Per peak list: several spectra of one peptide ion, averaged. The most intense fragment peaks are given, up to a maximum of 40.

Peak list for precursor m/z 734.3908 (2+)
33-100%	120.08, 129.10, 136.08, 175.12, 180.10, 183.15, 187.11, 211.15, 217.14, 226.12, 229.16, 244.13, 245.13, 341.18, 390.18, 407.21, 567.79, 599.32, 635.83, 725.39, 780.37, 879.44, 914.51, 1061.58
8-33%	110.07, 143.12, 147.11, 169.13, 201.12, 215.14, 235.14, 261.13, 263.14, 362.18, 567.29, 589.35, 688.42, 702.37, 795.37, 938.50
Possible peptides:
* YSRFPEVPLFGR (prob. 90%)
Chemical formula: C70H102N18O17
Cleavages seen: 5 of 11
Protein's organism: Escherichia coli
Order not fixed by the main ion series: Y1-R3, P5-E6, P8-G11
What each peak is:
| m/z | ion |
|---|---|
| 136.08 | imm(Y) |
| 914.51 | y(8) |
| 120.08 | imm(F) |
| 1061.58 | y(9) |
| 211.15 | internal PL |
| 725.39 | precursor-H2O++ |
| 175.12 | y(1) |
| 407.21 | b(3) |
| 217.14 | internal FP-CO |
| 183.15 | internal PL-CO |
| 780.37 | b(6) |
| 245.13 | internal FP |
| 879.44 | b(7) |
| 390.18 | b(3)-NH3 |
| 589.35 | y(5) |
| 688.42 | y(6) |
| 362.18 | y(3)-NH3 |

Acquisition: The sample was taken from Escherichia coli. Spectra were acquired by HCD fragmentation.